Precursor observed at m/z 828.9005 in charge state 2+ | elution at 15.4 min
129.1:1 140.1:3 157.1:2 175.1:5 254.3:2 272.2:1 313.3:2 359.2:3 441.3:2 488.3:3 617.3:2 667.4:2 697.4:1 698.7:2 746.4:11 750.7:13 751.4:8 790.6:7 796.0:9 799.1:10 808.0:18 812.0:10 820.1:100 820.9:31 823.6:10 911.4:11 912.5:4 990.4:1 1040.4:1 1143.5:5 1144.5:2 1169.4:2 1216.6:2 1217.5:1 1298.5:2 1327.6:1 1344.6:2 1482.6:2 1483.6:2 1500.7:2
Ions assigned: y1 at 175.1; y3 at 359.2; y4 at 488.3; y5 at 617.3; y6 at 746.4; y10 at 1216.6; y12^2+ at 750.7; b2 at 313.3; b3 at 441.3; b5 at 667.4; b7 at 911.4; b8 at 1040.4; b9 at 1169.4; b10 at 1298.5; y1-18 at 157.1; a1 at 129.1; parent-18^2+ at 820.1; parent-17^2+ at 820.9; b7 isotope at 912.5; y10 isotope at 1217.5
Candidate peptides:
* RRQPEEDEEELAR: very strong
Modifications: none
Calculated mass: 1655.7863 Da
Intensity explained: 67%
Bonds covered: 9 of 12
Protein: AP-3 complex subunit delta-1 (Ap3d1, O54774)
Protein positions: 655-667
Precursor neutral mass: 1655.786 Da
Stretches of unproven order: P4-E5, E6-D7, L11-A12

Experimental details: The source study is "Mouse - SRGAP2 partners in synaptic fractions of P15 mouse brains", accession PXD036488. Origin (species): Mus musculus. Synaptic membranes were prepared by subcellular fractionation and solubilised in CHAPS, then co-immunoprecipitated with antibody cross-linked to protein G magnetic beads. Proteins were digested on the beads with trypsin/LysC and desalted on C18 StageTips. LC-MS/MS was run on an Orbitrap Fusion. Recorded for this sample: strain: Swiss; material: brain synaptic membrane fraction; time: postnatal day 15; extract: co-immunoprecipitation, on-bead tryptic digest. The proteins underwent trypsin digestion. Fragmentation: HCD; instrument: Orbitrap Fusion. The fragment scans are low resolution (about ±0.5 m/z).